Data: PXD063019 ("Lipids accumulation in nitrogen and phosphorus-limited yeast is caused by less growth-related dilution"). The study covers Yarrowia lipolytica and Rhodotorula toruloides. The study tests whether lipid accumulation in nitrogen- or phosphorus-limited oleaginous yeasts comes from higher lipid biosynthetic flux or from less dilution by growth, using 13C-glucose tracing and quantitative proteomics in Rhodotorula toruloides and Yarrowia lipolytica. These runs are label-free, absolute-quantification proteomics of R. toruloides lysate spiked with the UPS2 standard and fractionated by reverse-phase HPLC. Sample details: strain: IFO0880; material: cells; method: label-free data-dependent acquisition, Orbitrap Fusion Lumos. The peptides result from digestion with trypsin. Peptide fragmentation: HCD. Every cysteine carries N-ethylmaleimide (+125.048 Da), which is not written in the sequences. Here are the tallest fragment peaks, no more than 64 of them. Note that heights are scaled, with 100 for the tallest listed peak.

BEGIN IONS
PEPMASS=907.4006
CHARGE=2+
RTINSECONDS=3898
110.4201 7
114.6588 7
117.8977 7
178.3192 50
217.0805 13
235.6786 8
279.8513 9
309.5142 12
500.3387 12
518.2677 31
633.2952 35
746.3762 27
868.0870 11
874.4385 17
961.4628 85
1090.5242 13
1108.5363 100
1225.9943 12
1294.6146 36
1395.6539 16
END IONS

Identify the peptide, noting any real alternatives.
SESDTWFSQLDTQNR
Match confidence: 0.99

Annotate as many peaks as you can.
[(518.2677, "y4"), (633.2952, "y5"), (746.3762, "y6"), (874.4385, "y7"), (961.4628, "y8"), (1108.5363, "y9"), (1294.6146, "y10"), (1395.6539, "y11"), (217.0805, "b2"), (1090.5242, "y9-H2O")]